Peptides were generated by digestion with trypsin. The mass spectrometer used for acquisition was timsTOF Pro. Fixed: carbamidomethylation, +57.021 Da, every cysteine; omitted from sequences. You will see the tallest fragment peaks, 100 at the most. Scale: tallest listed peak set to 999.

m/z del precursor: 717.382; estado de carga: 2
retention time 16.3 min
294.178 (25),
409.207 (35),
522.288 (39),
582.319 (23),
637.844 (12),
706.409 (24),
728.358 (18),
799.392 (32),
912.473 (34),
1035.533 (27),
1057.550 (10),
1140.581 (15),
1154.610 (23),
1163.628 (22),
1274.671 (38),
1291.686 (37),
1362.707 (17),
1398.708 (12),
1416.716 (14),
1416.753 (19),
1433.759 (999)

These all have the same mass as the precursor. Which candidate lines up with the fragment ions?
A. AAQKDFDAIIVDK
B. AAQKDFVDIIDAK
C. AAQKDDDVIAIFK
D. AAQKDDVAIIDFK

D, sequence AAQKDDVAIIDFK.

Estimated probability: 99%
Assigned peaks: y2 (294.178), y3 (409.207), y4 (522.288), y10(2+) (582.319), y11-NH3(2+) (637.844), y6 (706.409), b7 (728.358), b8 (799.392), b9 (912.473), y9 (1035.533), b11 (1140.581), y10 (1163.628), y11-NH3 (1274.671), y11 (1291.686), y12 (1362.707), precursor (1433.759)